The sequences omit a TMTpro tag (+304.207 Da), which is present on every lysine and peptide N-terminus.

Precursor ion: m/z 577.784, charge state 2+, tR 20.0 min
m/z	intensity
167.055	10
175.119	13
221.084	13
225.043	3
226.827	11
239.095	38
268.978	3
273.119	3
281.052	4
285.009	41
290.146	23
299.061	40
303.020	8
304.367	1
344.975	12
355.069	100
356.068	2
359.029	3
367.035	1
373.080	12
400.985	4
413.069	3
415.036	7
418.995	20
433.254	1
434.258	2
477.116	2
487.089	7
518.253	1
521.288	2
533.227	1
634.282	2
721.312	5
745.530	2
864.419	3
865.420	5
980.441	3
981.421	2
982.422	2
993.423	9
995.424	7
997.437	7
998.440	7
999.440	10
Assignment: ESTAGDDR (probable, 90%)
Modified residues: only the fixed ones
Molecular formula: C39[13C]7H76N12[15N]2O20
Monoisotopic mass: 1153.5536 Da
Bonds covered: 5 of 7
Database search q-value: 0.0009
From protein: GTPase HflX (hflX, Q6MIB6)
Residues: 194-201
Measured neutral mass: 1153.553 Da
Fragment ions:
y1 175.119
y2-NH3 273.119
y2 290.146
b1 434.258
b2 521.288
y5 533.227
y6 634.282
y7 721.312
b6 865.420
b7 980.441

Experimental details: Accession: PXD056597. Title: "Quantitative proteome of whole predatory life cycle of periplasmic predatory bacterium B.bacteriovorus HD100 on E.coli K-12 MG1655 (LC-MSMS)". Origin (species): Bdellovibrio bacteriovorus HD100. Experimental condition: strain: HD100 and K-12 MG1655; material: cell pellet; genotype: wild type; medium: Ca/HEPES buffer. Enzymatic digestion was performed using trypsin. The data come from Orbitrap Fusion Lumos.